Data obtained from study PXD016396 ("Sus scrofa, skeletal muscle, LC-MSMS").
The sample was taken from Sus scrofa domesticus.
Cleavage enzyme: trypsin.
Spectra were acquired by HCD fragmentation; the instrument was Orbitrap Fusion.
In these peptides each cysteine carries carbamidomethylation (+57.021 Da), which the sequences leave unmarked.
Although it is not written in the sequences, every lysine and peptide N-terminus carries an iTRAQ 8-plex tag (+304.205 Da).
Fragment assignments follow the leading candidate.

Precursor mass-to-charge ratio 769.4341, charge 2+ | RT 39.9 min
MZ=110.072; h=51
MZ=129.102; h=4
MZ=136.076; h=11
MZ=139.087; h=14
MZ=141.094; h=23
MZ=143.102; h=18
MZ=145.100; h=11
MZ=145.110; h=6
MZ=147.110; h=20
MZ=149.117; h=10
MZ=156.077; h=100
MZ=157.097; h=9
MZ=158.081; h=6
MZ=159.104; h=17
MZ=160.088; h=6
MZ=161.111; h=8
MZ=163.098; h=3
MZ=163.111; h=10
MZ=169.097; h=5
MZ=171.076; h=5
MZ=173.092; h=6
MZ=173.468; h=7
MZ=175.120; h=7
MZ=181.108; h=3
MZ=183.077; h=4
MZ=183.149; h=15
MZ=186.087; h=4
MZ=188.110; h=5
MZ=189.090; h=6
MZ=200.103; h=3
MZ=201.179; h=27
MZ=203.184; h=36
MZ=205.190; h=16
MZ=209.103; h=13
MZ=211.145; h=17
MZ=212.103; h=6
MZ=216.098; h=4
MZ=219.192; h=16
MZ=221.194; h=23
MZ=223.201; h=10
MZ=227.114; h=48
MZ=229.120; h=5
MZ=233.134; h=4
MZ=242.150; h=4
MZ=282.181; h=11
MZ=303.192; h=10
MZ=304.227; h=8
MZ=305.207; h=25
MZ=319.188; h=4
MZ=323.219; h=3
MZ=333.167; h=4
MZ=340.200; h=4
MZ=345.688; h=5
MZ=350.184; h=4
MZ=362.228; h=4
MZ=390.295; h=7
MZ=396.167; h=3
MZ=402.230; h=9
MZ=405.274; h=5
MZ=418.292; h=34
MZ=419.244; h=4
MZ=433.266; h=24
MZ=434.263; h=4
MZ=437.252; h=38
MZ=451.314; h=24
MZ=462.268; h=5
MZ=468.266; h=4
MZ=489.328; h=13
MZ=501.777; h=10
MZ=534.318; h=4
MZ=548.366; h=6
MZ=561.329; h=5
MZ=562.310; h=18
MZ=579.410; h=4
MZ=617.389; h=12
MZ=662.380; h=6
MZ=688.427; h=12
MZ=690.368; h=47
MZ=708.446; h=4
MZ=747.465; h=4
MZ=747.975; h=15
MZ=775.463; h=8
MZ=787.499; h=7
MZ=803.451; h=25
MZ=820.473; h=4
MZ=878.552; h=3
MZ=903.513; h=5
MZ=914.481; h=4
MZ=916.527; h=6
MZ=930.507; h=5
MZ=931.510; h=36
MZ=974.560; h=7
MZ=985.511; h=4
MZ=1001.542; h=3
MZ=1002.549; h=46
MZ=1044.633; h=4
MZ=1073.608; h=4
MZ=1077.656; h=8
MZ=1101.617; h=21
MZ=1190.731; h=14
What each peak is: 156.077: y1+ +H; 227.114: y2+ +A; 340.200: y3+ +L; 437.252: y4+ +P; 433.266: b1+ +Q; 562.310: b2+ +E; 690.368: b3+ +Q; 803.451: b4+ +I; 931.510: b5+ +Q; 1002.549: b6+ +A; 1101.617: b7+ +V; 209.103: y2-H2O+; 914.481: b5-NH3+; 985.511: b6-NH3+; 405.274: a1+; 534.318: a2+; 662.380: a3+; 775.463: a4+; 903.513: a5+; 974.560: a6+; 282.181: internal PLA; 110.072: imm. H
Matches:
1. QEQIQAVPLAH | 0.99
PTMs: only the fixed ones
Chemical formula: C61[13C]7H112N19[15N]O20
Bond coverage: 10 of 10
Stretches of unproven order: none